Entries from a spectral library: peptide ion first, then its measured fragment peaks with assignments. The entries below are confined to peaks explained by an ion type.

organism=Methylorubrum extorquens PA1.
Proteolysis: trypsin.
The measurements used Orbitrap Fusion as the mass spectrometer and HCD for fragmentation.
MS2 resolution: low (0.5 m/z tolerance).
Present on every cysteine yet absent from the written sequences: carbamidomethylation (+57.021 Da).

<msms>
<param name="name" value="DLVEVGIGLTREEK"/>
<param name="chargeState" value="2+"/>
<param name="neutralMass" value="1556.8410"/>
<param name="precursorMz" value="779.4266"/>
<mass>229.12 662.49 770.53 832.54 1002.66 1003.57 1101.68 1230.76</mass>
<RelativeIntensity>794 476 890 999 857 405 372 648</RelativeIntensity>
<assignment>"b2" "y5" "precursor-H2O^2+" "y7" "y9" "y9 isotope" "y10" "y11"</assignment>
</msms>
Confidence: 99%

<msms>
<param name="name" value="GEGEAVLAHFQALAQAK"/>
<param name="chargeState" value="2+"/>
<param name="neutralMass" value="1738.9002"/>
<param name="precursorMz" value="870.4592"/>
<mass>129.22 159.10 244.07 346.10 417.32 525.20 543.12 599.42 601.37 648.92 684.62 699.42 729.47 748.97 777.52 861.75 876.57 1013.63 1014.65 1084.67 1085.62 1139.64 1197.65 1198.56 1296.82</mass>
<RelativeIntensity>516 291 486 283 258 469 341 557 335 372 406 264 259 256 569 643 358 999 426 951 296 370 767 262 326</RelativeIntensity>
<assignment>"y1-H2O" "a2" "b3" "y3" "y4" "b6-H2O" "y10^2+ or b6" "y11^2+" "y6" "y12^2+" "y13^2+" "a8" "y7" "y14^2+" "y15^2+" "precursor-H2O^2+" "y8" "y9" "y9 isotope" "y10" "y10 isotope" "b11" "y11" "y11 isotope" "y12"</assignment>
</msms>
Confidence: 99%